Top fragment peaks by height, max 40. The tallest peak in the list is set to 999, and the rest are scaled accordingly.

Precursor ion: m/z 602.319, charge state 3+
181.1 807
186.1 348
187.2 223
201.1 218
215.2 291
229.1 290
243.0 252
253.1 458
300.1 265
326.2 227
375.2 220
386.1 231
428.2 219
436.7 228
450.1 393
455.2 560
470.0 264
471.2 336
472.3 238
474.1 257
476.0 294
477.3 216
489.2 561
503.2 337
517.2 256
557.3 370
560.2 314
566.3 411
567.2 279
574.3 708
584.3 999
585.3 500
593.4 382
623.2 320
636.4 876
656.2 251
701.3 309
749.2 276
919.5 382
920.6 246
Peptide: EEMGIGGVLGLLWFQR
Assignment confidence: 90%
Elemental formula: C83H129N21O22S
Theoretical neutral mass: 1803.9342 Da
Share of listed intensity explained: 27%
Cleavages seen: 7 of 15
Protein match: ATP-citrate synthase (Acly, Q91V92)
Residues: 855-870
Measured neutral mass: 1803.935 Da
Stretches of unproven order: E1-I5, G10-L11, F14-R16
Matched peaks: {"375.2": "y5²⁺", "450.1": "y3", "517.2": "y8²⁺", "560.2": "b5", "566.3": "y9²⁺", "623.2": "y11²⁺", "636.4": "y4", "656.2": "b7-H2O", "749.2": "y5", "919.5": "y7", "920.6": "y7 isotope"}

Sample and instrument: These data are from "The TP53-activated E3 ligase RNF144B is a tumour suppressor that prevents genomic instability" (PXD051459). organism=Mus musculus. The sample: material: oncogene-expressing (E1A, HRas G12V) mouse embryonic fibroblasts; genotype: Rnf144b knockdown (shRNA); medium: DMEM with 10% FBS. The proteins had been digested by trypsin. Recorded with HCD fragmentation (instrument: Orbitrap Eclipse). Fragments were measured at unit resolution, so match them within 0.5 m/z.